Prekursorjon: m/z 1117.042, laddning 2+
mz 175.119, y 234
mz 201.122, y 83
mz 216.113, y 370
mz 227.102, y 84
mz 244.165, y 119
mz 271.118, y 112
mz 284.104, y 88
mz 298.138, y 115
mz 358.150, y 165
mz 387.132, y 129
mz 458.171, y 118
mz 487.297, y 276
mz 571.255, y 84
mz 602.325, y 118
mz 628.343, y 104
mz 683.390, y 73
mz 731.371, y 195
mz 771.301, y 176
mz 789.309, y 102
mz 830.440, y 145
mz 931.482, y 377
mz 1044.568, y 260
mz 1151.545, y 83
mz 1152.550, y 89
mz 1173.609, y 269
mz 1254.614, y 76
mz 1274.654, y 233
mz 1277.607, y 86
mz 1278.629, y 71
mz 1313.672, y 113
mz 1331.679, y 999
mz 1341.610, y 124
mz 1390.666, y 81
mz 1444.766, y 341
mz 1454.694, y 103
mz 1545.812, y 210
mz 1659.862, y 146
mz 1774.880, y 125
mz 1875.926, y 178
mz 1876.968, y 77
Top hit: (cam)-WNTDNTLGTEITVEDQLAR
Probability: 70%
Next best: none in contention
Measured neutral mass: 2232.069 Da
Marked peaks: {"y12": 1331.679, "y8": 931.482, "a1": 216.113, "y13": 1444.766, "y4": 487.297, "y10": 1173.609, "y9": 1044.568, "y1": 175.119, "y11": 1274.654, "y14": 1545.812, "y6": 731.371, "y17": 1875.926, "b6-H2O": 771.301, "b2": 358.150, "y15": 1659.862, "y7": 830.440, "y16": 1774.880, "y5": 602.325, "y12-H2O": 1313.672, "b6": 789.309, "int(TV)": 201.122}

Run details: Organism(s): Mus musculus. Sample conditions: genotype: wild type. The enzyme used for digestion was trypsin. Run on Q Exactive Plus, fragmented with HCD.